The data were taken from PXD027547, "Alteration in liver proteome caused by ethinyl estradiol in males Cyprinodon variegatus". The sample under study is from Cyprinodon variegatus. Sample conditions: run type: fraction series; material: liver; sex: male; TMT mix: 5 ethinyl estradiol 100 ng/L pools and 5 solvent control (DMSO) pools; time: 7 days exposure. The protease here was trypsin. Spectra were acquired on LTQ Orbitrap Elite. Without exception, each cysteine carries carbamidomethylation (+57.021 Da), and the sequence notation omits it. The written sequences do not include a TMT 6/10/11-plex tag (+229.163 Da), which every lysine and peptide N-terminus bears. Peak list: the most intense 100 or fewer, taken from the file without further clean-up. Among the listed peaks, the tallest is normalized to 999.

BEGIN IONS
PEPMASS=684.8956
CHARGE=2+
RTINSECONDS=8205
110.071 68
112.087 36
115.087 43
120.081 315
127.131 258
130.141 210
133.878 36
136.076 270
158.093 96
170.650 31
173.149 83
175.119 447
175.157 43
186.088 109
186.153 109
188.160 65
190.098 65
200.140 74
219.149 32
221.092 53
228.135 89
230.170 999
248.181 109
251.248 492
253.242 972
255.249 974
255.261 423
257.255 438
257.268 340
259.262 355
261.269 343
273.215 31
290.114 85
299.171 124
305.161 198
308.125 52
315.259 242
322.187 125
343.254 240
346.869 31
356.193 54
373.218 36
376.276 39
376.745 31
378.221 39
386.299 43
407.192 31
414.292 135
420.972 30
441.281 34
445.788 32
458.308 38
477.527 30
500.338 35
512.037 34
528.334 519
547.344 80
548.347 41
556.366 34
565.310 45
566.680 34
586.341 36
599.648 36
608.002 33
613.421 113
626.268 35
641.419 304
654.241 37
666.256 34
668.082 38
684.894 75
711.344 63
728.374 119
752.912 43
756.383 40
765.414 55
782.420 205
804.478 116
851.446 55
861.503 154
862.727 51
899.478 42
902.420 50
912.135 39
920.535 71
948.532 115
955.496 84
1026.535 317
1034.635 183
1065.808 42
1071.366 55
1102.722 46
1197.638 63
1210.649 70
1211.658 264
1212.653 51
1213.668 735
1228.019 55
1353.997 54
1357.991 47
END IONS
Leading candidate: LANIYGSVFR (99%)
PTMs: only the fixed ones | Calculated mass: 1367.7764 Da | Mass error: +0.2 ppm | Matched intensity: 42%
Matched peaks: 230.170 [intact tag] | 528.334 [b3] | 175.119 [y1] | 1026.535 [y9] | 120.081 [imm F] | 641.419 [b4] | 136.076 [imm Y] | 127.131 [reporter ion] | 315.259 [a1] | 343.254 [b1] | 130.141 [reporter ion] | 305.161 [y2-17] | 861.503 [b6] | 414.292 [b2] | 322.187 [y2] | 299.171 [internal ANI] | 728.374 [y6] | 804.478 [b5] | 948.532 [b7] | 613.421 [a4] | 158.093 [y1-17] | 290.114 [internal YGS-18] | 955.496 [y8] | 684.894 [prec^2+] | 920.535 [a7] | 711.344 [y6-17] | 308.125 [internal YGS] | 565.310 [y5] | 386.299 [a2] | 112.087 [imm R-17] | 500.338 [a3] | 407.192 [internal YGSV]